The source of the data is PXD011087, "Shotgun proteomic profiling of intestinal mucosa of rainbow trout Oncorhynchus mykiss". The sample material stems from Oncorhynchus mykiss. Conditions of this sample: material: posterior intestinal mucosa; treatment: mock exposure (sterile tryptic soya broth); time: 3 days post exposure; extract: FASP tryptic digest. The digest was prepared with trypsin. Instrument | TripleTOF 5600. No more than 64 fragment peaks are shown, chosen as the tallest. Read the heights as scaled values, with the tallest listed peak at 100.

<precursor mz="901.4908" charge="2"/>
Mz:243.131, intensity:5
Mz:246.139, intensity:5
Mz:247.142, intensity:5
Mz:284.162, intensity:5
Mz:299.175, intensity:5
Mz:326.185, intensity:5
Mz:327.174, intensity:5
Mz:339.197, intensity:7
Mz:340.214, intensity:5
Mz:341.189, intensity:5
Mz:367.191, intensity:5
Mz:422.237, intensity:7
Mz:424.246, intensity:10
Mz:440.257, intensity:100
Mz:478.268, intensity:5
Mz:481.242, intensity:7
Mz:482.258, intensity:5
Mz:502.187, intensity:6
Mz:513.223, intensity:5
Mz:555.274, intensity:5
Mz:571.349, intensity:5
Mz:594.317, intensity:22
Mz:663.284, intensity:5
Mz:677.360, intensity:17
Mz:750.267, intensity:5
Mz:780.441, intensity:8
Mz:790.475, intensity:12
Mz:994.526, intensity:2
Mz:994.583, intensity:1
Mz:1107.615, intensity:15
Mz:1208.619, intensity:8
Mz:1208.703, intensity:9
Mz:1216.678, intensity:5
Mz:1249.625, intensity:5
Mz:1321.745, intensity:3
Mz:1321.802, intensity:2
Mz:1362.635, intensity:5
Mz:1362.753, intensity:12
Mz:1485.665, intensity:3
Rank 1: [-17.0265]-QAALNLTIVDKPDPPAR, high
Modified residues: cyclisation to pyroglutamate on the N-terminus
Elemental formula: C80H132N22O25
Calculated mass: 1800.9734 Da
Intensity explained: 56%
Bond coverage: 7 of 16
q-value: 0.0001
Fragment annotation:
326.185	y3-NH3+
367.191	b4+
440.257	y4+
481.242	b5+
594.317	b6+
677.360	b7-H2O+
780.441	y7+
994.526	y9+
1107.615	y10+
1321.745	y12+
1362.753	b13+